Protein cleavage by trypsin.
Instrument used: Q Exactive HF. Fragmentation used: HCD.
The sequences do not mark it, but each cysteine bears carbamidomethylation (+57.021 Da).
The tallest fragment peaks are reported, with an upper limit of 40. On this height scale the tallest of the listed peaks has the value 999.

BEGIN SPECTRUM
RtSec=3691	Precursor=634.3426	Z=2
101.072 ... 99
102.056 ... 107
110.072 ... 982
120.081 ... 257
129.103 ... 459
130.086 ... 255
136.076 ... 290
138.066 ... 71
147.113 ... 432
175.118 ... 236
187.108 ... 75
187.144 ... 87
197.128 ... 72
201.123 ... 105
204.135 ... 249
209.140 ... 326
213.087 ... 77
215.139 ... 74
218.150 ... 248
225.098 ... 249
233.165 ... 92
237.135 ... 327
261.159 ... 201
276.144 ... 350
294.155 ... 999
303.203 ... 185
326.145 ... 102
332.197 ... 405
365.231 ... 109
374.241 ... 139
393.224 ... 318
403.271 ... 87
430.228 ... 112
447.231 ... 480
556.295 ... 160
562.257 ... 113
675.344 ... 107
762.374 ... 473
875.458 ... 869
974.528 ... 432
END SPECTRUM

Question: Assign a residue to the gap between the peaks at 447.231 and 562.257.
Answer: Observed difference: 115.026. Matching residue: aspartate (D). Residue mass: 115.027.

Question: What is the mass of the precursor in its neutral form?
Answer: Result 1266.671 Da; calc: (m/z − 1.00728) × 2.

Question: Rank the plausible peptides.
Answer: GVHVLSIDGGGTR [99%]

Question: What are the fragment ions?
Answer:
110.072 → imm H
129.103 → a2
175.118 → y1
201.123 → int. LS
209.140 → int. VH-CO
237.135 → int. VH
276.144 → b3-H2O
294.155 → b3
365.231 → a4
393.224 → b4
447.231 → y5
556.295 → y11(2+)
562.257 → y6
675.344 → y7
762.374 → y8
875.458 → y9
974.528 → y10

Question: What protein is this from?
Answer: PNPLA domain-containing protein (ipla-6, Q8MXR3, Caenorhabditis elegans), residues 206 to 218.

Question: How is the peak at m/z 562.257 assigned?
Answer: At m/z 562.257 the ion is y6, which denotes the last 6 residues (DGGGTR), charge 1+.